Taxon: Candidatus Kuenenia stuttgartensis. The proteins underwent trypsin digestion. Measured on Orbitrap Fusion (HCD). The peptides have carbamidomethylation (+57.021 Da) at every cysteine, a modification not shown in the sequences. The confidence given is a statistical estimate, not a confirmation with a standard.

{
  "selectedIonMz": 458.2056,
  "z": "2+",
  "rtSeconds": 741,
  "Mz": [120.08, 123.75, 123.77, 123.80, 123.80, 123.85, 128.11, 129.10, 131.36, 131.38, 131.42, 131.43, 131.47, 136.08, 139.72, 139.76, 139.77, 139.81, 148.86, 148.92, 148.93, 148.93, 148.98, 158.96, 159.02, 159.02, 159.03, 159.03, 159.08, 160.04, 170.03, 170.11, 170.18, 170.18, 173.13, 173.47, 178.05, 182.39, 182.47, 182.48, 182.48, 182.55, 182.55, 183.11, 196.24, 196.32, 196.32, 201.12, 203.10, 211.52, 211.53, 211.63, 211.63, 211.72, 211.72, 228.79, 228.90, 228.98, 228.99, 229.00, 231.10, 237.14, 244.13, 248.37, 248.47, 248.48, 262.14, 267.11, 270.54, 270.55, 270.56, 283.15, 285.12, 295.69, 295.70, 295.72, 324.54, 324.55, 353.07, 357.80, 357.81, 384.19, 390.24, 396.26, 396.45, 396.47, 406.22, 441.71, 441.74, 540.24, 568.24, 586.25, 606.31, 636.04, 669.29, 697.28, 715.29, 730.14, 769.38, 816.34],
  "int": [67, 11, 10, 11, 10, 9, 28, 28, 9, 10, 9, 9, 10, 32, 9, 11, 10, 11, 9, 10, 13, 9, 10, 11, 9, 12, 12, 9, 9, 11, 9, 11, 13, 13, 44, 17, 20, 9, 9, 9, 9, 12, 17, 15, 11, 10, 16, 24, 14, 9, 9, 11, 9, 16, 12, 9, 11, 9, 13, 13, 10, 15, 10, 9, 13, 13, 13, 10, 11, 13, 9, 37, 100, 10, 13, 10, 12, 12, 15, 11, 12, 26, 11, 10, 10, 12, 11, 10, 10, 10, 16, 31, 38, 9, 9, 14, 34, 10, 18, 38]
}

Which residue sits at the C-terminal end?
It is glutamate (E).

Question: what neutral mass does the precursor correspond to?
914.397 Da, calculated as (m/z − 1.00728) × 2.

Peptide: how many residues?
8 residues.

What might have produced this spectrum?
VTESDVHE - near certain, 99%

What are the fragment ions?
a2 = 173.13 | b2-H2O = 183.11 | b2 = 201.12 | y2-H2O = 267.11 | y2 = 285.12 | y3 = 384.19 | y5-H2O = 568.24 | y5 = 586.25 | y6-H2O = 697.28 | y6 = 715.29 | y7 = 816.34

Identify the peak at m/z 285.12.
That peak, m/z 285.12, is y2: the last 2 residues (HE), charge 1+.

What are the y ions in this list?
y2, y3, y5, y6 and y7.

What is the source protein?
Strongly similar to proton-translocating NADH dehydrogenase I, 51 kDa subunit (NuoF) (nuoF_2, A0A2C9CDQ2, Kuenenia stuttgartiensis), residues 90 to 97 (other genes whose proteins hold it: 1).